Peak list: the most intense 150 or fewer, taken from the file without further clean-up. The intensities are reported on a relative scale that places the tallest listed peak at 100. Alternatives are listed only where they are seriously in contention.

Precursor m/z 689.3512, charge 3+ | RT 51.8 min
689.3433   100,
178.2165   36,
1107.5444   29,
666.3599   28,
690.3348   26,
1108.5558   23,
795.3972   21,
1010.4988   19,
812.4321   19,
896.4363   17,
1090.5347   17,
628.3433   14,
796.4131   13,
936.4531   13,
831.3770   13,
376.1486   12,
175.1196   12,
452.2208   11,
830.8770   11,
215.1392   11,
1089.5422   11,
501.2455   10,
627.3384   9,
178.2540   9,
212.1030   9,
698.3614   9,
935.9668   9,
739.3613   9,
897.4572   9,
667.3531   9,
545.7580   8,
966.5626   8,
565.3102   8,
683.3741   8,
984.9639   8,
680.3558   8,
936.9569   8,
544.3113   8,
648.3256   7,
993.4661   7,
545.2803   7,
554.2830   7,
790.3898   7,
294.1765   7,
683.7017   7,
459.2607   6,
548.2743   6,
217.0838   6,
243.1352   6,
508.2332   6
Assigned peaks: 175.12 (y1 +R) | 452.22 (y3 +YN) | 565.31 (y4 +L) | 666.36 (y5 +T) | 795.40 (y6 +E) | 896.44 (y7 +T) | 1010.50 (y8 +N) | 1107.54 (y9 +P) | 554.28 (y9 2+) | 459.26 (b4) | 627.34 (b6 +PA) | 812.43 (b8 +AN) | 548.27 (y4-NH3) | 993.47 (y8-NH3) | 1089.54 (y9-H2O) | 1090.53 (y9-NH3) | 545.28 (y9-H2O 2+) | 545.76 (y9-NH3 2+) | 212.10 (int. PN) | 215.14 (int. TL) | 501.25 (int. PAANF) | 1108.56 (y9 iso1)
What it could be:
- FPTLPAANFPNTETLYNR (confidence 99%)
Formula: C95H140N24O28; Theoretical neutral mass: 2065.0269 Da; Share of listed intensity explained: 44%; Bonds covered: 11 of 17; Neutral mass: 2065.032 Da; Stretches of unproven order: F1-L4, P5-A6, A7-N8, Y16-N17

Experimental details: Taxon: Pyropia haitanensis. Sample details: material: thalli; treatment: desiccation to 5% relative water content. The peptides result from digestion with trypsin. MS instrument: Orbitrap Fusion Lumos | fragmentation: HCD.